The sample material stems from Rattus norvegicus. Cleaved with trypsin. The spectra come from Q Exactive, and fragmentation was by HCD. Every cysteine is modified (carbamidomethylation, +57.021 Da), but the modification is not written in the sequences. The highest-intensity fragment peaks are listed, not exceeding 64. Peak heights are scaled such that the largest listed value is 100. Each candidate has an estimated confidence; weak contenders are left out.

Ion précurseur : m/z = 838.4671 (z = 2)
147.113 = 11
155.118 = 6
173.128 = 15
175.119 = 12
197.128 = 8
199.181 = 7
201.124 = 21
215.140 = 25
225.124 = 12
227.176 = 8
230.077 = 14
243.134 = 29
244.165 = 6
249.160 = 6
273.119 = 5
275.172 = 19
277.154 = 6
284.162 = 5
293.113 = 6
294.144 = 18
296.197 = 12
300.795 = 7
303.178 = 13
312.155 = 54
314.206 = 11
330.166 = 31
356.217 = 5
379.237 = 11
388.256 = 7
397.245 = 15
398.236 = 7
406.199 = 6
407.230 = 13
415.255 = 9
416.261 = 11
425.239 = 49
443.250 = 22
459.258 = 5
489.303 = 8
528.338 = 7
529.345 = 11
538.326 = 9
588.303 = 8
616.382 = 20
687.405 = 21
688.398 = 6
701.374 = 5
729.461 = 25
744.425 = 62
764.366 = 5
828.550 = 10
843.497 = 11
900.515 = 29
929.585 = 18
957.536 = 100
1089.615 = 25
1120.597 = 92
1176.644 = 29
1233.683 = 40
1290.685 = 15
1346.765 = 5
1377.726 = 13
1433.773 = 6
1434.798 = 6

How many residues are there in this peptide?
17 residues in total.

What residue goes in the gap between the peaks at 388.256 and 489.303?
A gap of 101.047 fits threonine (T), residue mass 101.048.

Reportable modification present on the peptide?
Modifications to report: none.

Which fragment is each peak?
147.113 y1 +K, 275.172 y3 +GA, 388.256 y4 +I, 489.303 y5 +T, 687.405 y7 +PT, 744.425 y8 +G, 843.497 y9 +V, 900.515 y10 +G, 957.536 y11 +G, 1120.597 y12 +Y, 1233.683 y13 +L, 1346.765 y14 +I, 243.134 b2 +EL, 330.166 b3 +S, 443.250 b4 +I, 201.124 y2-NH3, 225.124 b2-H2O, 312.155 b3-H2O, 425.239 b4-H2O, 538.326 b5-H2O, 215.140 a2, 415.255 a4, 199.181 int(IL-CO), 227.176 int(IL), 249.160 int(LY-CO), 277.154 int(LY), 296.197 int(LSI-H2O), 314.206 int(LSI)

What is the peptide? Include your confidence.
ELSILYGGVGPTTIGAK (confident, 99%)

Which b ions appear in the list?
b2, b3 and b4.